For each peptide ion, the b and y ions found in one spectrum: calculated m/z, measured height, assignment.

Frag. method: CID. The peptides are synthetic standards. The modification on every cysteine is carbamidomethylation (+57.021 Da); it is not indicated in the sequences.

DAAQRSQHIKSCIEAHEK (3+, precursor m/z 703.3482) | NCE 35
1695.823 <11> <b15>
1351.679 <44> <y11>
1222.629 <120> <b11>
1214.620 <554> <y10>
1135.597 <246> <b10>
1101.536 <5064> <y9>
1007.502 <4461> <b9>
973.441 <9681> <y8>
961.487 <1099> <y16²⁺>
925.968 <935> <y15²⁺>
916.945 <4468> <b16²⁺>
894.418 <6617> <b8>
886.409 <2253> <y7>
861.939 <939> <y14²⁺>
848.415 <4515> <b15²⁺>
812.897 <3336> <b14²⁺>
783.888 <1037> <y13²⁺>
757.359 <3683> <b7>
748.375 <1157> <b13²⁺>
740.372 <606> <y12²⁺>
726.378 <1752> <y6>
676.343 <4600> <y11²⁺>
629.300 <1628> <b6>
613.294 <2380> <y5>
611.818 <4949> <b11²⁺>
607.814 <2078> <y10²⁺>
568.302 <2903> <b10²⁺>
551.271 <3239> <y9²⁺>
542.268 <1540> <b5>
504.254 <5849> <b9²⁺>
487.224 <713> <y8²⁺>
484.251 <2985> <y4>
447.712 <9999> <b8²⁺>
413.214 <1142> <y3>
386.167 <305> <b4>
379.183 <385> <b7²⁺>
315.154 <282> <b6²⁺>
307.151 <93> <y5²⁺>
276.155 <912> <y2>
258.108 <1343> <b3>
207.111 <86> <y3²⁺>

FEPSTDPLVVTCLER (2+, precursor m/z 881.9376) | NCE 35
1615.800 <102> <y14>
1588.756 <68> <b14>
1486.757 <398> <y13>
1459.714 <61> <b13>
1389.704 <99> <y12>
1346.630 <19> <b12>
1302.672 <237> <y11>
1201.625 <395> <y10>
1186.599 <101> <b11>
1086.598 <1986> <y9>
1085.551 <351> <b10>
989.545 <93> <y8>
986.483 <465> <b9>
876.461 <117> <y7>
808.403 <268> <y14²⁺>
777.392 <859> <y6>
774.330 <158> <b7>
743.882 <9999> <y13²⁺>
695.356 <28> <y12²⁺>
678.324 <717> <y5>
677.278 <405> <b6>
651.840 <75> <y11²⁺>
601.316 <28> <y10²⁺>
577.276 <187> <y4>
562.251 <136> <b5>
495.276 <30> <y8²⁺>
461.203 <73> <b4>
417.246 <29> <y3>
374.171 <80> <b3>
304.162 <31> <y2>
277.118 <66> <b2>

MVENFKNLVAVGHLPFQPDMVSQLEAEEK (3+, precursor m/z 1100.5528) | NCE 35
1925.010 <87> <b17>
1860.905 <495> <y16>
1796.952 <158> <b16>
1747.821 <8871> <y15>
1650.768 <493> <y14>
1649.883 <191> <b15>
1577.273 <306> <b28²⁺>
1552.830 <2381> <b14>
1535.271 <269> <y27²⁺>
1512.752 <1236> <b27²⁺>
1503.700 <399> <y13>
1470.750 <198> <y26²⁺>
1439.746 <1049> <b13>
1413.728 <3029> <y25²⁺>
1412.712 <1122> <b25²⁺>
1375.641 <9164> <y12>
1340.194 <2756> <y24²⁺>
1302.688 <2329> <b12>
1291.648 <239> <b23²⁺>
1278.588 <1147> <y11>
1276.147 <2658> <y23²⁺>
1245.666 <3474> <b11>
1227.619 <573> <b22²⁺>
1184.103 <1141> <b21²⁺>
1163.561 <3916> <y10>
1162.583 <1601> <y21²⁺>
1146.598 <1197> <b10>
1134.569 <753> <b20²⁺>
1113.049 <1095> <y20²⁺>
1077.530 <2427> <y19²⁺>
1075.560 <2364> <b9>
1069.049 <1556> <b19²⁺>
1032.521 <823> <y9>
1027.996 <2749> <y18²⁺>
1011.535 <721> <b18²⁺>
999.485 <1396> <y17²⁺>
976.492 <968> <b8>
963.009 <2015> <b17²⁺>
933.452 <3266> <y8>
930.956 <1197> <y16²⁺>
874.414 <3410> <y15²⁺>
863.408 <533> <b7>
846.420 <584> <y7>
825.888 <395> <y14²⁺>
825.445 <395> <b15²⁺>
776.919 <9999> <b14²⁺>
752.353 <509> <y13²⁺>
749.365 <462> <b6>
720.377 <6547> <b13²⁺>
718.362 <875> <y6>
688.324 <203> <y12²⁺>
651.847 <71> <b12²⁺>
623.337 <431> <b11²⁺>
621.270 <1146> <b5>
605.278 <942> <y5>
582.284 <59> <y10²⁺>
573.802 <77> <b10²⁺>
476.235 <1133> <y4>
474.202 <175> <b4>
432.208 <45> <b7²⁺>
405.198 <82> <y3>
375.186 <163> <b6²⁺>
360.159 <158> <b3>

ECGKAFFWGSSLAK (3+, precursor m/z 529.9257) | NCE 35
1241.668 <8> <y11>
1113.573 <10> <y10>
1083.472 <1> <b9>
1042.536 <8> <y9>
1026.450 <2> <b8>
895.467 <413> <y8>
840.371 <197> <b7>
748.399 <3825> <y7>
729.864 <119> <y13²⁺>
721.332 <78> <b13²⁺>
693.302 <133> <b6>
685.814 <36> <b12²⁺>
649.848 <3337> <y12²⁺>
629.271 <75> <b11²⁺>
621.338 <217> <y11²⁺>
585.755 <35> <b10²⁺>
562.320 <9999> <y6>
557.290 <294> <y10²⁺>
546.234 <52> <b5>
542.239 <66> <b9²⁺>
521.771 <344> <y9²⁺>
513.729 <525> <b8²⁺>
505.298 <3193> <y5>
475.197 <234> <b4>
448.237 <1409> <y8²⁺>
420.689 <277> <b7²⁺>
418.266 <467> <y4>
374.703 <3881> <y7²⁺>
347.155 <67> <b6²⁺>
347.102 <67> <b3>
331.234 <134> <y3>
290.081 <121> <b2>
281.663 <161> <y6²⁺>
273.621 <6> <b5²⁺>
253.153 <36> <y5²⁺>
238.102 <61> <b4²⁺>
218.150 <167> <y2>
166.121 <6> <y3²⁺>

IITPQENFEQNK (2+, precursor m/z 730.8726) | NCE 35
1347.654 <12> <y11>
1314.632 <78> <b11>
1234.570 <2033> <y10>
1200.589 <179> <b10>
1133.522 <3850> <y9>
1072.531 <207> <b9>
1036.469 <194> <y8>
943.488 <136> <b8>
908.411 <512> <y7>
796.420 <75> <b7>
779.368 <487> <y6>
682.377 <200> <b6>
674.331 <167> <y11²⁺>
665.325 <366> <y5>
617.789 <9999> <y10²⁺>
567.265 <9652> <y9²⁺>
553.334 <79> <b5>
518.738 <468> <y8²⁺>
518.257 <468> <y4>
425.276 <11> <b4>
390.188 <45> <y6²⁺>
389.214 <181> <y3>
328.223 <842> <b3>
261.156 <136> <y2>
227.175 <404> <b2>

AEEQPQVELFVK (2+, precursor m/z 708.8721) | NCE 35
1270.631 <612> <b11>
1216.657 <522> <y10>
1171.563 <308> <b10>
1087.615 <892> <y9>
1024.495 <430> <b9>
959.556 <9999> <y8>
911.411 <320> <b8>
862.503 <215> <y7>
782.368 <499> <b7>
734.445 <366> <y6>
683.299 <189> <b6>
673.354 <111> <y11²⁺>
635.376 <1136> <y5>
608.832 <980> <y10²⁺>
555.241 <111> <b5>
544.311 <355> <y9²⁺>
506.334 <557> <y4>
480.282 <1147> <y8²⁺>
458.188 <1582> <b4>
431.755 <41> <y7²⁺>
393.250 <479> <y3>
367.726 <3> <y6²⁺>
330.130 <513> <b3>
246.181 <127> <y2>
201.087 <85> <b2>

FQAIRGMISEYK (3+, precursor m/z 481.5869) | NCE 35
1133.577 <11> <b10>
1004.535 <32> <b9>
983.498 <1> <y8>
917.503 <72> <b8>
827.397 <59> <y7>
804.419 <119> <b7>
770.375 <37> <y6>
673.378 <75> <b6>
648.824 <1929> <b11²⁺>
648.342 <1929> <y11²⁺>
639.335 <1080> <y5>
616.357 <82> <b5>
584.313 <9999> <y10²⁺>
567.292 <648> <b10²⁺>
548.795 <857> <y9²⁺>
526.251 <276> <y4>
502.771 <90> <b9²⁺>
492.253 <206> <y8²⁺>
460.255 <274> <b4>
459.255 <205> <b8²⁺>
439.219 <123> <y3>
414.202 <39> <y7²⁺>
402.713 <174> <b7²⁺>
347.171 <292> <b3>
337.193 <25> <b6²⁺>
320.171 <57> <y5²⁺>
310.176 <1681> <y2>
308.682 <59> <b5²⁺>
276.134 <1960> <b2>
220.113 <2> <y3²⁺>
147.113 <79> <y1>